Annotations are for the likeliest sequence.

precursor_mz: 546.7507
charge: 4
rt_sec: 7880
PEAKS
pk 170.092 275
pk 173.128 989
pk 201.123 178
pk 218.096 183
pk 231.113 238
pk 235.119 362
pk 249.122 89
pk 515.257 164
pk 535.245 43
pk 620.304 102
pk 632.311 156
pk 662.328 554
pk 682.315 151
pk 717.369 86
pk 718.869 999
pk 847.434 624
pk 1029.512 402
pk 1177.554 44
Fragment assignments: y5 535.245, y6 682.315, y9 1029.512, y9^2+ 515.257, y11^2+ 632.311, y13^2+ 717.369, a2 249.122
Proposed peptides:
1. EFC[+57.0215]DAQGLPHPHIFSESGR | strong
Elemental formula: C95H138N28O30S
Calculated monoisotopic mass: 2182.9854 Da
Matched intensity: 19%
Cleavages seen: 5 of 18
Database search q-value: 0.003
Species: Pseudomonas putida
Measured neutral mass: 2182.974 Da

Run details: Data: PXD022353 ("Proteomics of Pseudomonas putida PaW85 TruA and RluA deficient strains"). Species of origin: Pseudomonas putida KT2440. Sample conditions: strain: PaW85 (KT2440 isogenic); material: whole cells; genotype: truA deletion; medium: M9 glucose + casamino acids; time: mid-log phase. Cleaved with trypsin. Instrument = LTQ Orbitrap XL.